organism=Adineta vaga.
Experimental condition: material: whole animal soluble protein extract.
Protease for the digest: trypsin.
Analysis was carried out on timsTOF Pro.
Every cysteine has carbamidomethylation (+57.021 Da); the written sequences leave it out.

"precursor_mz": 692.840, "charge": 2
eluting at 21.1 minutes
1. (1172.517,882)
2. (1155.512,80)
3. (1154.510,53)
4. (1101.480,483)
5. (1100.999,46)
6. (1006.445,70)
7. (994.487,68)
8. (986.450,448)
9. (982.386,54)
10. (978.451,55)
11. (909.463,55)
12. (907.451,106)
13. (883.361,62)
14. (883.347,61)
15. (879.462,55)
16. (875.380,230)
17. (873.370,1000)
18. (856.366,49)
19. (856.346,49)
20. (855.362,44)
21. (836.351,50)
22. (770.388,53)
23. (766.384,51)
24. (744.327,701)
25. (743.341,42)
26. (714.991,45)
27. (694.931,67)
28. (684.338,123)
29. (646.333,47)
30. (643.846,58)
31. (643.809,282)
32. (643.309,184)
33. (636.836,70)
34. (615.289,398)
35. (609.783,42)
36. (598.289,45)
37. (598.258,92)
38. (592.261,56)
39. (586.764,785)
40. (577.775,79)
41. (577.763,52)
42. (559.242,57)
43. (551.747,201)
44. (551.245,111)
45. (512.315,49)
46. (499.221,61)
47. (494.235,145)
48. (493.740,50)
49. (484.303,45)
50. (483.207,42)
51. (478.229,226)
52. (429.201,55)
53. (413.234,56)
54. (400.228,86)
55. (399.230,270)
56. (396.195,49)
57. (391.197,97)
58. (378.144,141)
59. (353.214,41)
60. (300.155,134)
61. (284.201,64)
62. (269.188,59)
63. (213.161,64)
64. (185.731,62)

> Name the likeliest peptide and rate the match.
VIADIEEHSESR 0.99

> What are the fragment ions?
b2 213.161
b3 284.201
IAD internal 300.155
y3 391.197
b4 399.230
ADIE internal 429.201
y4 478.229
y8++ 493.740
b5 512.315
y9++ 551.245
y10-H2O++ 577.763
y10++ 586.764
y5-NH3 598.258
y5 615.289
y11++ 643.309
y11++ M+1 643.809
parent-NH3++ 684.338
y6 744.327
b7 770.388
y7-H2O 855.362
y7-NH3 856.346
y7 873.370
a8 879.462
b8 907.451
y8 986.450
b9 994.487
y9 1101.480
y10-H2O 1154.510
y10-NH3 1155.512
y10 1172.517

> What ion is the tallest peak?
Peak m/z 873.370 -> y7: the last 7 residues (EEHSESR), charge 1+.

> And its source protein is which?
Ryanodine receptor (IZO911_LOCUS20996, A0A814LA03, Adineta steineri), residues 3780 to 3791 (other genes whose proteins hold it: 6).

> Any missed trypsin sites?
No missed sites.